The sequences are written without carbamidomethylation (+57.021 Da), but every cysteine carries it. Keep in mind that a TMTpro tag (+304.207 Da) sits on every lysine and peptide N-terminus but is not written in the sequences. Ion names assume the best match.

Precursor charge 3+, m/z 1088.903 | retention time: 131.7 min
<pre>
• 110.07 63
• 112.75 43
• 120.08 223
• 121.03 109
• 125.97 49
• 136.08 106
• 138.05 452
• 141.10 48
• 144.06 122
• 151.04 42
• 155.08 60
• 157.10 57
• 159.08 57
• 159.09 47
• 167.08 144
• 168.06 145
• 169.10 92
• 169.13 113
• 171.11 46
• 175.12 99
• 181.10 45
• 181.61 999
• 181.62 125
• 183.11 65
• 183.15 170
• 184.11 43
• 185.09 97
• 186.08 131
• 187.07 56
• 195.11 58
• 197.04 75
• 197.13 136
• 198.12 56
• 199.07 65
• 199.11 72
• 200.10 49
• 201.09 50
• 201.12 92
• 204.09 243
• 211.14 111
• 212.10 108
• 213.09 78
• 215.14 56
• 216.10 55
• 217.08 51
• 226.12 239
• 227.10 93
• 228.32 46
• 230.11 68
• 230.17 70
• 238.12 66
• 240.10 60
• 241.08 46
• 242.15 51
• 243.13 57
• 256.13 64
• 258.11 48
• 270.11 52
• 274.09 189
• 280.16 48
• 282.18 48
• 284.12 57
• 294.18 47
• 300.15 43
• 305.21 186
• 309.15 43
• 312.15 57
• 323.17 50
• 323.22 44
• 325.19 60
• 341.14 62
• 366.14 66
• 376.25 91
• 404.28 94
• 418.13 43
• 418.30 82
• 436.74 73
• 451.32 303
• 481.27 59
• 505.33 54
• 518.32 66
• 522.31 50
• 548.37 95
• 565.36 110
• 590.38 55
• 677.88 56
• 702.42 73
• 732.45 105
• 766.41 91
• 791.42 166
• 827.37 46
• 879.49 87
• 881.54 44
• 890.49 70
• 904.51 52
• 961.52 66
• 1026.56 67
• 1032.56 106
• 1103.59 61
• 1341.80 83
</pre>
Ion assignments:
451.32 y1
305.21 whole tag
791.42 b5
565.36 y3
1032.56 b8
702.42 y4
890.49 b6
961.52 b7
518.32 b2
110.07 imm H
1103.59 b9
Candidates:
1) NVGESVAAALS[Phospho]PLGIEVDIDVEHGGK (90%)
Modifications: phosphorylation on S11 | Molecular formula: C127[13C]14H233N32[15N]4O49P | Monoisotopic mass: 3263.6936 Da | Matched intensity: 13% | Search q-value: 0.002 | Organism: Homo sapiens | Measured neutral mass: 3263.687 Da | Stretches of unproven order: N1-V2, G3-S5, L10-E22

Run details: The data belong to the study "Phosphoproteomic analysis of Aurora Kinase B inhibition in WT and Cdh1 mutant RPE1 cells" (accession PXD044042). The sample comes from Homo sapiens. Sample details: strain: RPE1; material: cells; tmt mix: wild type and Cdh1 mutant, barasertib and untreated. Digestion was done with trypsin. Instrument: Orbitrap Eclipse (fragmentation by HCD).